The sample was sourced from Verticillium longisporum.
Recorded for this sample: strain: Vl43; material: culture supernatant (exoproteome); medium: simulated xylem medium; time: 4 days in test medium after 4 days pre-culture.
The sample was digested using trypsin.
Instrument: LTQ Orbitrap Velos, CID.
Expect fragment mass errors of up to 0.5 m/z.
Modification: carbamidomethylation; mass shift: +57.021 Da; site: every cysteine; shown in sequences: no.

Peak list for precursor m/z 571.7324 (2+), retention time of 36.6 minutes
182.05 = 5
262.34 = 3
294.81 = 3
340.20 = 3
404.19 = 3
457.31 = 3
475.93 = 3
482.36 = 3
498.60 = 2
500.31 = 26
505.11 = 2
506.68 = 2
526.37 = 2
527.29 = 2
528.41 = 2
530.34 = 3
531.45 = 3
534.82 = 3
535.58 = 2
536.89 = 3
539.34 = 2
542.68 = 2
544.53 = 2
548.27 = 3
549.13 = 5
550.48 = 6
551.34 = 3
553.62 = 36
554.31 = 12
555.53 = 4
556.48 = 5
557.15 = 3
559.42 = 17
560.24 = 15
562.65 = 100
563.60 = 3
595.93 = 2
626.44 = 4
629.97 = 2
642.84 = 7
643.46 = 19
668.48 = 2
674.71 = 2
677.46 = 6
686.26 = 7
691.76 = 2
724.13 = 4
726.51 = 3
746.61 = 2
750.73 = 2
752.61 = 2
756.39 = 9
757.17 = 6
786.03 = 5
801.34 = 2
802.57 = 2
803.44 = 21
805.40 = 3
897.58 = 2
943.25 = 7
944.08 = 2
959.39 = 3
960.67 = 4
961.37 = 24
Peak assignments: 182.05 (y1 +Y) | 340.20 (y3 +GT) | 500.31 (y4 +C) | 686.26 (y5 +W) | 801.34 (y6 +D) | 457.31 (b5) | 643.46 (b6 +W) | 803.44 (b7 +C) | 961.37 (b9 +GT) | 562.65 (prec-H2O(2+))
Matches:
- LNGGDWCGTY (99%)
Chemical formula: C49H67N13O17S
Calculated mass: 1141.4499 Da
Precursor mass error: +0.3 ppm
Explained intensity: 47%
Bonds covered: 5 of 9
Protein: Uncharacterized protein (BN1708_006741, A0A0G4KN56)
Taxon: Verticillium longisporum
Order not shown by the fragments: L1-G4, G8-T9